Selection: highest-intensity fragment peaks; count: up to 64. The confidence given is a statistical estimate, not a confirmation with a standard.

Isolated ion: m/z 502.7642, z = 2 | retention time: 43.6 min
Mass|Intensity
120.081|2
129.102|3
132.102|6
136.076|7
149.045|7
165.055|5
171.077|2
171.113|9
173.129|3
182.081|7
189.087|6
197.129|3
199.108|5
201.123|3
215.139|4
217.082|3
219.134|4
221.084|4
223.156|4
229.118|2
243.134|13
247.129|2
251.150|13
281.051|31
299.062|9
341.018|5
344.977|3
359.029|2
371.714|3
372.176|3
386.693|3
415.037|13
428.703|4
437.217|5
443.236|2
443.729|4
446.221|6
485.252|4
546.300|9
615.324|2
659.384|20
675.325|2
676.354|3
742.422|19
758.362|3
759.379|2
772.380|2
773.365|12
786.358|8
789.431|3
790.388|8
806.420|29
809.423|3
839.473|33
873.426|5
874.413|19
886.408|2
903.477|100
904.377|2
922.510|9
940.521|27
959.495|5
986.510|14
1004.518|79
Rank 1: TPM(+15.99)LRSGNL
Match probability: 0.99
Close rivals: -
Modified residues: oxidation on M3
Monoisotopic mass: 1003.5121 Da
Matched intensity: 53%
Bonds covered: 7 of 8
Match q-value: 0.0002
Protein match: Integrin beta-4 (ITGB4, P16144)
Residues: 776-784
Annotated peaks: 132.102 y1 | 171.113 a2 | 199.108 b2 | 229.118 y2-17 | 428.703 b8-17(2+) | 437.217 b8(2+) | 443.236 y8-18(2+) | 443.729 y8-17(2+) | 546.300 y5 | 615.324 b5 | 659.384 y6 | 742.422 y7-64 | 759.379 b7 | 806.420 y7 | 809.423 b8-64 | 839.473 y8-64 | 873.426 b8 | 903.477 y8 | 1004.518 precursor

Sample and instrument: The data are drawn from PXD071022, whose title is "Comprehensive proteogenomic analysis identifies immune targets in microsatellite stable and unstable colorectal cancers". The sample under study is from Homo sapiens. Sample conditions: material: primary tumor tissue (colon); clinical group: colorectal adenocarcinoma; extract: HLA class I peptides (W6/32 immunoprecipitation). Measurement was carried out with no protease digestion. The data come from Orbitrap Ascend.